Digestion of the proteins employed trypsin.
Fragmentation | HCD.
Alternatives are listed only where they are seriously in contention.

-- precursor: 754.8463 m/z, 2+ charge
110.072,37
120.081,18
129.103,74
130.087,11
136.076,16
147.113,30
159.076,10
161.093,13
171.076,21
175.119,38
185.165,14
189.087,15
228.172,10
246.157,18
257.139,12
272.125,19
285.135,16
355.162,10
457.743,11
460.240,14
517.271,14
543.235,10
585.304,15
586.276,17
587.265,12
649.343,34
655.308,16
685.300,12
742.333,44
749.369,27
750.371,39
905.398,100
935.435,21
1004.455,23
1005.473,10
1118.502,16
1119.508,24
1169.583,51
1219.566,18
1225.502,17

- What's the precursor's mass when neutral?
  1507.678 Da, obtained as 2 × (m/z − 1.00728).

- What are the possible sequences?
  TSTTNVYSSTYER (secure, 99%)

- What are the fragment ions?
  175.119 -> y1 | 655.308 -> y5 | 742.333 -> y6 | 905.398 -> y7 | 1004.455 -> y8 | 1118.502 -> y9 | 1219.566 -> y10 | 189.087 -> b2 | 171.076 -> b2-H2O | 272.125 -> b3-H2O | 586.276 -> b6-H2O | 587.265 -> b6-NH3 | 161.093 -> a2 | 136.076 -> immonium Y

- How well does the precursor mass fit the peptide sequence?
  m/z calculated: 754.8468. Resulting error: -0.7 ppm.

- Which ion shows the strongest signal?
  At m/z 905.398: y7, corresponding to the last 7 residues (YSSTYER), charge 1+.

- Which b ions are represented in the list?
  b2.